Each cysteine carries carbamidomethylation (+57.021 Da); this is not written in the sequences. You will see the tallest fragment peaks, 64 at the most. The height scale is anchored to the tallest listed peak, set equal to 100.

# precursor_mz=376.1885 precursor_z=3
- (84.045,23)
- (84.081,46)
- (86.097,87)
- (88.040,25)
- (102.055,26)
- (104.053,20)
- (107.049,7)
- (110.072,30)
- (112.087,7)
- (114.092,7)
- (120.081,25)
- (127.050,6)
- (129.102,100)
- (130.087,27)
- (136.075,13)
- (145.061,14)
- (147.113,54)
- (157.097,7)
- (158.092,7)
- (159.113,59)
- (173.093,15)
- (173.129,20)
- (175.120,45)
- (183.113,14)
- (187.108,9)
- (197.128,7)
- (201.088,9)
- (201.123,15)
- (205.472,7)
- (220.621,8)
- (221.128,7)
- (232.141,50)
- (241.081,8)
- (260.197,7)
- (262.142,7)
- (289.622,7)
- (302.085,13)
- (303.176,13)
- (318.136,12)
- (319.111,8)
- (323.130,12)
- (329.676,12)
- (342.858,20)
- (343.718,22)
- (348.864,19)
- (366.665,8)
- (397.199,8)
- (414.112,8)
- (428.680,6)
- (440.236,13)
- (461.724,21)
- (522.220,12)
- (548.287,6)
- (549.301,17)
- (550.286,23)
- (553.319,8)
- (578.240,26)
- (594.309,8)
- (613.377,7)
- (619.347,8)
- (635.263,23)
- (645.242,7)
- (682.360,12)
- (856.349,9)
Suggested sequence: SVEEELHQR 0.99
PTMs: none
Chemical formula: C46H75N15O18
Intensity explained: 32%
Backbone bonds with an ion: 6 of 8
Protein: Mitogen-activated protein kinase kinase kinase kinase 3 (MAP4K3, Q8IVH8)
Location: 398-406
Protein's organism: Homo sapiens
Residues the ladder does not order: S1-V2
Assigned peaks:
- (84.045,23) "Imm-E-18"
- (84.081,46) "?"
- (86.097,87) "Imm-L/I"
- (88.040,25) "?"
- (102.055,26) "Imm-E"
- (104.053,20) "?"
- (107.049,7) "?"
- (110.072,30) "Imm-H"
- (112.087,7) "Imm-R-17"
- (114.092,7) "?"
- (120.081,25) "?"
- (127.050,6) "?"
- (129.102,100) "?"
- (130.087,27) "?"
- (136.075,13) "?"
- (145.061,14) "?"
- (147.113,54) "?"
- (157.097,7) "?"
- (158.092,7) "y1-17"
- (159.113,59) "a2"
- (173.093,15) "?"
- (173.129,20) "?"
- (175.120,45) "y1"
- (183.113,14) "?"
- (187.108,9) "b2"
- (197.128,7) "?"
- (201.088,9) "?"
- (201.123,15) "?"
- (205.472,7) "?"
- (220.621,8) "y3(2+)"
- (221.128,7) "?"
- (232.141,50) "?"
- (241.081,8) "?"
- (260.197,7) "?"
- (262.142,7) "?"
- (289.622,7) "?"
- (302.085,13) "?"
- (303.176,13) "y2"
- (318.136,12) "?"
- (319.111,8) "?"
- (323.130,12) "?"
- (329.676,12) "?"
- (342.858,20) "?"
- (343.718,22) "?"
- (348.864,19) "?"
- (366.665,8) "?"
- (397.199,8) "y6-18(2+)"
- (414.112,8) "?"
- (428.680,6) "?"
- (440.236,13) "y3"
- (461.724,21) "y7-18(2+)"
- (522.220,12) "?"
- (548.287,6) "?"
- (549.301,17) "?"
- (550.286,23) "?"
- (553.319,8) "y4"
- (578.240,26) "?"
- (594.309,8) "?"
- (613.377,7) "?"
- (619.347,8) "?"
- (635.263,23) "?"
- (645.242,7) "?"
- (682.360,12) "y5"
- (856.349,9) "?"

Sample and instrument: The sample comes from Homo sapiens. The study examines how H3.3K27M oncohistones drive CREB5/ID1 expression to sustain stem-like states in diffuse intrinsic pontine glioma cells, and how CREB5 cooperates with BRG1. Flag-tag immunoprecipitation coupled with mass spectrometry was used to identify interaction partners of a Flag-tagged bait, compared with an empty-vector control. Sample conditions: material: anti-Flag immunoprecipitate from whole-cell lysate; extract: Flag affinity pull-down, SDS-PAGE gel bands. Proteins were digested with trypsin. Acquisition details: instrument Q Exactive HF, fragmentation HCD.